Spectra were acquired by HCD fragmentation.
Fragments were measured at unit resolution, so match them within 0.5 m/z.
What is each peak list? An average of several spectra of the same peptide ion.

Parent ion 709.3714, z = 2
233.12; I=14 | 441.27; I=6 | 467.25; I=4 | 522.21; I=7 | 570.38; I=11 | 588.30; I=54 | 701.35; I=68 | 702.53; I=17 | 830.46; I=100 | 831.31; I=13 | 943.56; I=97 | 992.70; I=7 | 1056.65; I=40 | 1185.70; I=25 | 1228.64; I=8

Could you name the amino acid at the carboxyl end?
Arginine (R)

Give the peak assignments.
y6 = 701.35, y7 = 830.46, y8 = 943.56, y9 = 1056.65, y10 = 1185.70, b2 = 233.12, b5-H2O or y5-H2O = 570.38, y5 or b5 = 588.30, y6 13C = 702.53, y7 13C = 831.31

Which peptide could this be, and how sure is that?
MTELLELTPQSR
ID confidence: almost certain, 99%

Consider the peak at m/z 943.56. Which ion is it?
At m/z 943.56 the ion is y8, which denotes the last 8 residues (LELTPQSR), charge 1+.